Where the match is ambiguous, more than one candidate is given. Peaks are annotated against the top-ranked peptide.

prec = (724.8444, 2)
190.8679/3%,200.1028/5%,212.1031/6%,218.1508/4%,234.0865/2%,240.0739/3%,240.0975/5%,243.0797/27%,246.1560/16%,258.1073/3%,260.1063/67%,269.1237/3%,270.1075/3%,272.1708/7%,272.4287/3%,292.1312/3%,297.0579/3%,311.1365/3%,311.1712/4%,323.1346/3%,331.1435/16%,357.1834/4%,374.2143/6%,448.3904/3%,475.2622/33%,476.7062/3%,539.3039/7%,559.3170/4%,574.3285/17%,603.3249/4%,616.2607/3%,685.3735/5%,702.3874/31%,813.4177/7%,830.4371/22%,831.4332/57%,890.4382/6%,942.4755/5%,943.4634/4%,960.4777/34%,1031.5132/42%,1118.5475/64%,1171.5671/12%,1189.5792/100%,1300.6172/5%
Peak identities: [(246.16, "y2 +AR"), (374.21, "y3 +Q"), (475.26, "y4 +T"), (574.33, "y5 +V"), (702.39, "y6 +Q"), (831.43, "y7 +E"), (960.48, "y8 +E"), (1031.51, "y9 +A"), (1118.55, "y10 +S"), (1189.58, "y11 +A"), (260.11, "b2 +MQ"), (331.14, "b3 +A"), (813.42, "y7-H2O"), (1171.57, "y11-H2O"), (1300.62, "y12-NH3"), (243.08, "b2-NH3"), (200.10, "internal-QA"), (240.10, "internal-EQ-H2O"), (258.11, "internal-EQ")]
Leading candidate: MQASAEEQVTQAR
How sure: very strong
Alternative assignments: none in contention
Formula: C57H97N19O23S
Precursor mass error: +1.2 ppm
Bonds covered: 10 of 12
Protein match: Uncharacterized protein (LMXM_36_3220, E9ATA0)
Residues: 294-306
Protein's organism: Leishmania mexicana
Order taken from the database: M1-Q2, A12-R13

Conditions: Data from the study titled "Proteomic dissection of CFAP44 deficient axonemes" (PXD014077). The sample under study is from Leishmania mexicana MHOM/GT/2001/U1103. The sample: strain: MHOM/GT/2001/U1103 Cas9 T7; material: flagellar skeletons (axonemes) of promastigotes; genotype: parental (Cas9 T7); extract: detergent- and salt-insoluble flagellar skeleton fraction. Protease: trypsin. Data were collected with HCD fragmentation on Q Exactive.